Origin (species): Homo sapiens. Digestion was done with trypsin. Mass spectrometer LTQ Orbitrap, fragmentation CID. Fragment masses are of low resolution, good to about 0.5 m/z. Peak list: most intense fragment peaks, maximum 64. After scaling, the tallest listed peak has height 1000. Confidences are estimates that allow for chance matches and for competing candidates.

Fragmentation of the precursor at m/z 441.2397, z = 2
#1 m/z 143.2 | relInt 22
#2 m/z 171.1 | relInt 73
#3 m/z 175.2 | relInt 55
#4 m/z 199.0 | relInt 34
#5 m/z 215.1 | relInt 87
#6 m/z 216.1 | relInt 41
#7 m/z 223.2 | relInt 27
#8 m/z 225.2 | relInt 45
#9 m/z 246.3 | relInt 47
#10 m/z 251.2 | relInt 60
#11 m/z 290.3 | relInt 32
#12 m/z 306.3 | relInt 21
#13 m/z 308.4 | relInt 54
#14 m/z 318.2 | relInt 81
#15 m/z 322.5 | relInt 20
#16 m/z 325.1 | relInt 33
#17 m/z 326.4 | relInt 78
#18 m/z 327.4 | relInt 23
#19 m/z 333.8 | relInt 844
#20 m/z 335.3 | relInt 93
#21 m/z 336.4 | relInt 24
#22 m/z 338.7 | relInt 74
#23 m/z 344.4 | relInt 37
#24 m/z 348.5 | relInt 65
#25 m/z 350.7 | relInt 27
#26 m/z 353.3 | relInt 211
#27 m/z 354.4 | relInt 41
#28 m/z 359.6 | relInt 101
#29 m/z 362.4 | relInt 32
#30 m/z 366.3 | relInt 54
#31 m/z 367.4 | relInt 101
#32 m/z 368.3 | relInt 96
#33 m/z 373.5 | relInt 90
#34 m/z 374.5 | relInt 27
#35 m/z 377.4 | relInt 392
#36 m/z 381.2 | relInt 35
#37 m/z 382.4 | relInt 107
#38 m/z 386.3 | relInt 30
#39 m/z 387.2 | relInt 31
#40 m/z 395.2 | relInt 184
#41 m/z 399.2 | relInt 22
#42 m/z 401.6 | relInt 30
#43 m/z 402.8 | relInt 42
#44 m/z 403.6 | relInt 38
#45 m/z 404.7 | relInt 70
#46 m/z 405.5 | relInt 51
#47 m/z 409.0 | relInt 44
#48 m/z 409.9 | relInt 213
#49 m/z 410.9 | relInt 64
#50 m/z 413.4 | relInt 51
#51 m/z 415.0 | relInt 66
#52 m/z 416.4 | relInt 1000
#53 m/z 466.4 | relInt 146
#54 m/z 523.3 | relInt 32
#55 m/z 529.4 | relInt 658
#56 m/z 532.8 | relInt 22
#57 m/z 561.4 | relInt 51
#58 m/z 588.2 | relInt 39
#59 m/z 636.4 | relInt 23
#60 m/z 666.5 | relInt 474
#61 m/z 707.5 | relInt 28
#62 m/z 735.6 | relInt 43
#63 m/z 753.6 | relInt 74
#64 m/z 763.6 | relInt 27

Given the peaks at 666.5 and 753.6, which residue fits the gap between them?
The match is serine (S): gap 87.1, residue mass 87.0.

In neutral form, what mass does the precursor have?
Subtract 1.00728 from the m/z and multiply the result by 2: 880.465 Da.

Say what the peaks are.
175.2,y1
246.3,y2
359.6,y3
416.4,y4
529.4,y5
666.5,y6
333.8,y6++
753.6,y7
377.4,y7++
353.3,b3
466.4,b4
523.3,b5
636.4,b6
707.5,b7
735.6,y7-H2O
335.3,b3-H2O
354.4,b3 M+1

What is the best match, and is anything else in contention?
[+57.0215]-ASHLGLAR
Conf.: highly likely, 85%